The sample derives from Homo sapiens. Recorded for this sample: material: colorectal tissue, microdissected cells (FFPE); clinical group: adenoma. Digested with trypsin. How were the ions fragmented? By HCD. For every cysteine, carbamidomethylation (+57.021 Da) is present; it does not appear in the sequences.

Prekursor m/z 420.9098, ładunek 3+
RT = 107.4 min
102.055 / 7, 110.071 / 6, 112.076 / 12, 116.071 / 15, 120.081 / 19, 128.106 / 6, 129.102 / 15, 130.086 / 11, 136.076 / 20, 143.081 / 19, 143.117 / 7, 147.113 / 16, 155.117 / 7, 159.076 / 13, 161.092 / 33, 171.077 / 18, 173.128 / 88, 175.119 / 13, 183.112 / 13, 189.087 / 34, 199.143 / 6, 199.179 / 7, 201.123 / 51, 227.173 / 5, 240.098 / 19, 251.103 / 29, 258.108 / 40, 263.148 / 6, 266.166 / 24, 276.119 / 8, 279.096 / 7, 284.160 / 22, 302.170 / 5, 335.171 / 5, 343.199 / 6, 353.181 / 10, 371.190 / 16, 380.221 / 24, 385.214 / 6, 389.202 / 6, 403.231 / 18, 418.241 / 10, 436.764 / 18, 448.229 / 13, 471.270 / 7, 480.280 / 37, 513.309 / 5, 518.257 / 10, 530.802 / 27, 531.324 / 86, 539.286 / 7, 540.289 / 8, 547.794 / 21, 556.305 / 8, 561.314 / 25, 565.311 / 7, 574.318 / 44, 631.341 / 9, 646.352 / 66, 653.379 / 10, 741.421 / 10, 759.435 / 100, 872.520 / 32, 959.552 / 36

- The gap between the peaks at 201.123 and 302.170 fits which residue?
  The observed gap, 101.047, agrees with the residue mass of threonine (T), 101.048.

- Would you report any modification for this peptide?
  None.

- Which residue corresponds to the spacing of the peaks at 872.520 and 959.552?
  The gap amounts to 87.032; the matching residue is serine (S) at residue mass 87.032.

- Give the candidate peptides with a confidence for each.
  ISTSILDLRDK (99%)

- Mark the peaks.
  {"y1-H2O": 129.102, "y1-NH3": 130.086, "y1": 147.113, "internal ST-CO": 161.092, "internal ST-H2O": 171.077, "a2": 173.128, "b2-H2O": 183.112, "internal ST": 189.087, "internal IL-CO": 199.179, "b2": 201.123, "internal IL": 227.173, "internal STS-H2O": 258.108, "y4^2": 266.166, "internal STS": 276.119, "b3-H2O": 284.160, "b3": 302.170, "b4-H2O": 371.190, "y6^2": 380.221, "b4": 389.202, "y3": 418.241, "y7^2": 436.764, "y8-H2O^2": 471.270, "y8^2": 480.280, "y4-H2O": 513.309, "y9^2": 530.802, "y4": 531.324, "y10-H2O^2": 565.311, "y10^2": 574.318, "y5": 646.352, "y6-H2O": 741.421, "y6": 759.435, "y7": 872.520, "y8": 959.552}

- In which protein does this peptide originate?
  Calcium-activated chloride channel regulator 1 (CLCA1, A8K7I4), residues 792 to 802.